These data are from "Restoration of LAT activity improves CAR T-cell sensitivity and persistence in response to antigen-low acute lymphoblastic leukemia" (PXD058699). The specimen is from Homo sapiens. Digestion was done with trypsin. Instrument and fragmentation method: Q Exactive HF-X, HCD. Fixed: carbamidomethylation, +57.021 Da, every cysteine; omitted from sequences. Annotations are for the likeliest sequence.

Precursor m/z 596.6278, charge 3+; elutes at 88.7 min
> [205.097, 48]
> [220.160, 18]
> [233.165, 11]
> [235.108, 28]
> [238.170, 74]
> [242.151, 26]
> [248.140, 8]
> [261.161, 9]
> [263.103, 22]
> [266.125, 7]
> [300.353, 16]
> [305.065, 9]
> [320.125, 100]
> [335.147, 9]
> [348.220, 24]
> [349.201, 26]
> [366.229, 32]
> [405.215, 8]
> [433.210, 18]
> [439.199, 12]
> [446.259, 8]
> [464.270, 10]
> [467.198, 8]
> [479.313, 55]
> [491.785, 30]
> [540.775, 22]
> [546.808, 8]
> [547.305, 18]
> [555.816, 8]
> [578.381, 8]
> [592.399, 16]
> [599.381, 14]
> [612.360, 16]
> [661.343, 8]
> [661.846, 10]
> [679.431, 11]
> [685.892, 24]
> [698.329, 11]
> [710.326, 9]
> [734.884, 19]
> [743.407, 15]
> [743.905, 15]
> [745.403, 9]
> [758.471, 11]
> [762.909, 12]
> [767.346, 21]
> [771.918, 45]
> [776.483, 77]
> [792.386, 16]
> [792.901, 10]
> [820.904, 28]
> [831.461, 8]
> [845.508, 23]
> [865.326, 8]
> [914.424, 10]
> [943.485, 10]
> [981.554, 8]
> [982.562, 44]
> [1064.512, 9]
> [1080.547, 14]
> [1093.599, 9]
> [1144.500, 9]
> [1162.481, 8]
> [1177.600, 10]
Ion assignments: y2 238.170; y3 366.229; y4 479.313; y5 592.399; y6 679.431; y7 776.483; y8 943.485; y9 1080.547; y9 2+ 540.775; y11 2+ 661.343; y12 2+ 734.884; y13 2+ 792.386; y14 2+ 820.904; b2 205.097; b3 320.125; b4 467.198; y2-H2O 220.160; y3-H2O 348.220; y3-NH3 349.201; y7-H2O 758.471; y8-H3PO4 845.508; y9-H3PO4 982.562; y9-H3PO4 2+ 491.785; y10-H3PO4 2+ 555.816; y11-H3PO4 2+ 612.360; y12-H3PO4 2+ 685.892; y13-H3PO4 2+ 743.407; y14-H3PO4 2+ 771.918; b8-H3PO4 914.424; b13-NH3 2+ 767.346; a4 439.199; internal-FL-CO 233.165; internal-DF-CO 235.108; internal-LQ 242.151; internal-FL 261.161; internal-DF 263.103; internal-QH 266.125; internal-HS(ph) 305.065; internal-GDFL 433.210; y11 2+ isotope 661.846; y13-H3PO4 2+ isotope 743.905
Interpretation: FGDFLQHS(ph)PSILQSK(+4)
Certainty: very high, 99%
Elemental formula: C78H115[2H]4N20O26P | Error: +1.3 ppm | Bond coverage: 12 of 14 | Protein: Kinesin-like protein KIF20B (KIF20B, Q96Q89) | Neutral mass: 1786.862 Da | Stretches of unproven order: L5-Q6, S14-K15